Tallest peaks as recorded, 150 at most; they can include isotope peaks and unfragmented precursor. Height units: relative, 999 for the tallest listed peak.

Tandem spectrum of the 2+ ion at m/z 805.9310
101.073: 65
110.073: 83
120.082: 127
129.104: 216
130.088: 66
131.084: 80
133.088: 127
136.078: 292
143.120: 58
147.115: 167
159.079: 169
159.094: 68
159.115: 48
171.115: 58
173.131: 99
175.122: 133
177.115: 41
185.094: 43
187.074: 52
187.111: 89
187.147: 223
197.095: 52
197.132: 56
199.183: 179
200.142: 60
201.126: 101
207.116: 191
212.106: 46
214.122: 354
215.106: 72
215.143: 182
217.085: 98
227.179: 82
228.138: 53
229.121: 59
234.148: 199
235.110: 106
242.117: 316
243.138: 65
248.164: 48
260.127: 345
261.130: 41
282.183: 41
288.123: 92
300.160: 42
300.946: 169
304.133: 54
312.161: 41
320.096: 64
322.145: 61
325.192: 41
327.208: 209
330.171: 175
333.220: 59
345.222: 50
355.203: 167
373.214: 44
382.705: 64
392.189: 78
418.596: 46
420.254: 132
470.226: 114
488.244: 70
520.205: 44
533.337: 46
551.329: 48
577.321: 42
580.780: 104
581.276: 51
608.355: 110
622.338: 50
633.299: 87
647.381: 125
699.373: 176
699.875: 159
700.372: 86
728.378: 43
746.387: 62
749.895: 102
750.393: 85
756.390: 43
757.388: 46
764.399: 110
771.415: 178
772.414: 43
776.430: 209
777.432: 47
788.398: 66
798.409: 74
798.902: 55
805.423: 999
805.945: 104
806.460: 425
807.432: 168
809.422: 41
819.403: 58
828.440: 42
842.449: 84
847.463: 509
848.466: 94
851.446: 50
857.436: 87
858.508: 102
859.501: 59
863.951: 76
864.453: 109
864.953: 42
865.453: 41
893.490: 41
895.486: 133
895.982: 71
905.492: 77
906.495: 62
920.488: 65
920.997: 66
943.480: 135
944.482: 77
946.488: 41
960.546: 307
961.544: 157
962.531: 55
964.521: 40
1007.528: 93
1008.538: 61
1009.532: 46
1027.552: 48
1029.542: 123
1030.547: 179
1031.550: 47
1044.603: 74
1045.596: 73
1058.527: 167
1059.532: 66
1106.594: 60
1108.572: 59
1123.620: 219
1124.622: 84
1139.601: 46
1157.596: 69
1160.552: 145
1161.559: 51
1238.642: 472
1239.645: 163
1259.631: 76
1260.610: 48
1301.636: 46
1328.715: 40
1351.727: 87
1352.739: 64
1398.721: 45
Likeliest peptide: SATIDYLAENLSVSK (99%)
Theoretical neutral mass: 1609.8199 Da
Matched intensity: 35%
Backbone bonds with an ion: 13 of 14
From protein: DeoR/GlpR family DNA-binding transcription regulator (RAK27_07155, A0AAW9JT41)
Residues: 19-33
Taxon: Carnobacterium maltaromaticum
Observed mass: 1609.847 Da
Identified fragments: 147.115 [y1], 234.148 [y2], 333.220 [y3], 420.254 [y4], 533.337 [y5], 647.381 [y6], 776.430 [y7], 847.463 [y8], 960.546 [y9], 1123.620 [y10], 1238.642 [y11], 1351.727 [y12], 159.079 [b2], 260.127 [b3], 373.214 [b4], 488.244 [b5], 764.399 [b7], 129.104 [y1-H2O], 130.088 [y1-NH3], 1106.594 [y10-NH3], 242.117 [b3-H2O], 355.203 [b4-H2O], 470.226 [b5-H2O], 633.299 [b6-H2O], 746.387 [b7-H2O], 131.084 [a2], 312.161 [TID-H2O internal], 330.171 [TID internal], 392.189 [IDY internal], 136.078 [Y immonium], 261.130 [b3 M+1], 777.432 [y7 M+1], 848.466 [y8 M+1], 961.544 [y9 M+1], 1124.622 [y10 M+1], 1239.645 [y11 M+1], 1352.739 [y12 M+1]
Likely co-fragmented peptide: WVHYGLTSTDVVDTAYGYQLK (3+), giving 551.329 [y4], 756.390 [b6], 771.415 [y6], 842.449 [y7], 944.482 [b8], 1058.527 [y9], 1157.596 [y10], 1160.552 [b10], 1259.631 [b11]

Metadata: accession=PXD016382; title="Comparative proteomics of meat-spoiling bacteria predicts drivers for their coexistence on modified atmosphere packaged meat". Recorded for this sample: material: bacterial cells; medium: meat simulation medium; time: exponential growth phase. The proteins had been digested by trypsin. Instrument: Q Exactive HF-X, HCD.